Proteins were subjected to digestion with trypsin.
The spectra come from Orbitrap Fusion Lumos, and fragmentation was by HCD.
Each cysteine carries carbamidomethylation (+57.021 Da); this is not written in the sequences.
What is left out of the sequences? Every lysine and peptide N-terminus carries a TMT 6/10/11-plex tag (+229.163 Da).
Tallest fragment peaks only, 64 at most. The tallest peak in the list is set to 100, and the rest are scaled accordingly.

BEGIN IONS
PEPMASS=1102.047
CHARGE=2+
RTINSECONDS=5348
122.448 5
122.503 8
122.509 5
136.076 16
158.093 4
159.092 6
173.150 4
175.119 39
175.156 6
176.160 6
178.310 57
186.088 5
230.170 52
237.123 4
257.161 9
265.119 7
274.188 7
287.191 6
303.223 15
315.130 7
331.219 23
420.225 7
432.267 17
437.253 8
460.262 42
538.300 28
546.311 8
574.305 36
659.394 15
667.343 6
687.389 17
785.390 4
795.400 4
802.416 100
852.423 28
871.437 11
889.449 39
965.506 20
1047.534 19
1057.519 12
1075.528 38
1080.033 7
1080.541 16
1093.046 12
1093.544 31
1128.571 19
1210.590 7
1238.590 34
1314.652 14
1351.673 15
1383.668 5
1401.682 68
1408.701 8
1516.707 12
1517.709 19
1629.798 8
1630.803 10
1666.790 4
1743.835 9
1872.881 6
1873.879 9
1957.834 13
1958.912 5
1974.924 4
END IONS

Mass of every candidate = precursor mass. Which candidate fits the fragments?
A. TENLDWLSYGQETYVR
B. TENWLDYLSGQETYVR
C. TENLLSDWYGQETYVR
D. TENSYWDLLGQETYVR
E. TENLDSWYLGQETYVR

E
Matched b and y ions by option: 19 for A, 15 for B, 17 for C, 17 for D and 25 for E.

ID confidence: 0.99
Fragment ions:
imm. Y	136.076
y1-NH3	158.093
imm. W	159.092
y1	175.119
GQ internal	186.088
intact tag	230.170
TY-CO internal	237.123
y2-NH3	257.161
TY internal	265.119
y2	274.188
a1	303.223
GQE internal	315.130
b1	331.219
y3-NH3	420.225
a2	432.267
y3	437.253
b2	460.262
y4	538.300
a3	546.311
b3	574.305
a4	659.394
y5	667.343
b4	687.389
b5-NH3	785.390
y6	795.400
b5	802.416
y7	852.423
b6-H2O	871.437
b6	889.449
y8	965.506
a7	1047.534
b7-H2O	1057.519
b7	1075.528
prec-H2O^2	1093.046
prec-NH3^2	1093.544
y9	1128.571
a8	1210.590
b8	1238.590
y10	1314.652
b9	1351.673
y11-H2O	1383.668
y11	1401.682
b10	1408.701
y12	1516.707
y12 isotope	1517.709
y13	1629.798
y13 isotope	1630.803
y14	1743.835
y15	1872.881
y15 isotope	1873.879